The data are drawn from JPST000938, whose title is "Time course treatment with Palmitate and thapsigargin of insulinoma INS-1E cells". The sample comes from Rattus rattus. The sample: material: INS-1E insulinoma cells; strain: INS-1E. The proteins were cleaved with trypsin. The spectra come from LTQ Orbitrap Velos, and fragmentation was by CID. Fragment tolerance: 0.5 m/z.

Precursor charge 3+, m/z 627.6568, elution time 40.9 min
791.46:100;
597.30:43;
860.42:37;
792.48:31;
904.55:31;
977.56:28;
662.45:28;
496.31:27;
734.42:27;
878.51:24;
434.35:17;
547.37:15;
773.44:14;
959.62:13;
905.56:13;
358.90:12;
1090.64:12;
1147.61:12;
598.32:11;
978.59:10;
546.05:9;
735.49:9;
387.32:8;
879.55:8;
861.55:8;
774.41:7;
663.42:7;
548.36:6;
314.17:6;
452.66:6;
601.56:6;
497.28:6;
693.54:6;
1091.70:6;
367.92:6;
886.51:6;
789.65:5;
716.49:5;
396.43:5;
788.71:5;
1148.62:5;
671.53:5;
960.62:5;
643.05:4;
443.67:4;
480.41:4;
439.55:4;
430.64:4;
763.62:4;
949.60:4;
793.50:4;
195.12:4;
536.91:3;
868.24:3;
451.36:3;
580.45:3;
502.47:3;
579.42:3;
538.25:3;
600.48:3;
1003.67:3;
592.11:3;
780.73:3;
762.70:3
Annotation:
* 496.31 = y4
* 597.30 = y5 +T
* 734.42 = y6 +H
* 367.92 = y6^2+
* 904.55 = y8 +LG
* 1003.67 = y9 +V
* 502.47 = y9^2+
* 434.35 = b1 +[iTRAQ8plex]-E
* 547.37 = b2 +I
* 662.45 = b3 +D
* 878.51 = b5 +ES
* 977.56 = b6 +V
* 1147.61 = b8 +LG
* 643.05 = b9^2+ +H
* 693.54 = b10^2+ +T
* 579.42 = y5-H2O
* 886.51 = y8-H2O
* 860.42 = b5-H2O
* 959.62 = b6-H2O
* 949.60 = a6
* 546.05 = b7^2+ or y10^2+
* 773.44 = b4-H2O or y7-H2O
* 791.46 = y7 or b4
* 1090.64 = y10 or b7
* 497.28 = y4 iso1
* 548.36 = b2 iso1
* 598.32 = y5 iso1
* 663.42 = b3 iso1
* 735.49 = y6 iso1
* 861.55 = b5-H2O iso1
* 879.55 = b5 iso1
* 905.56 = y8 iso1
* 960.62 = b6-H2O iso1
* 978.59 = b6 iso1
* 1148.62 = b8 iso1
Likeliest peptide: [iTRAQ8plex]-EIDESVLGHTGTYR [99%]
Molecular formula: C74[13C]7H129N22[15N]O28 | Calculated monoisotopic mass: 1879.9583 Da | Backbone bonds with an ion: 8 of 13 | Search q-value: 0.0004 | Protein: Mitochondrial import inner membrane translocase subunit TIM44 (Timm44, O35094) | Position in protein: 190-203